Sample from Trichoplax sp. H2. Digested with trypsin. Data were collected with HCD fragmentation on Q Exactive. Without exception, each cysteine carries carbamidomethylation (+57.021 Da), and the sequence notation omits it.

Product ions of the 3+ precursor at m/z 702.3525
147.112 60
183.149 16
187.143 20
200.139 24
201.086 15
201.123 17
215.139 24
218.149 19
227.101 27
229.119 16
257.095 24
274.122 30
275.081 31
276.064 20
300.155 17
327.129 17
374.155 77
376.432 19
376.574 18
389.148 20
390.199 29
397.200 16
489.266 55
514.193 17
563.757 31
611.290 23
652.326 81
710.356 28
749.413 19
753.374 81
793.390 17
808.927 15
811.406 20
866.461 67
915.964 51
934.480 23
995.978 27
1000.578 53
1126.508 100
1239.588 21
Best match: RPNQDVTAEDLITYVNEK (prob. 99%)
PTMs: none | Formula: C90H145N25O33 | Calculated mass: 2104.0437 Da | Cleavages seen: 10 of 17 | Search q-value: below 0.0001 | Measured neutral mass: 2104.036 Da | Order not shown by the fragments: R1-D5, A8-D10, N16-E17
Fragment annotation: 147.112: y1, 187.143: internal IT-CO, 201.086: internal AE, 201.123: internal VT, 215.139: internal IT, 229.119: internal DL, 390.199: y3, 397.200: b7-H2O²⁺, 489.266: y4, 563.757: b10²⁺, 611.290: b5, 652.326: y5, 710.356: b6, 753.374: y6, 793.390: b7-H2O, 811.406: b7, 866.461: y7, 1126.508: b10, 1239.588: b11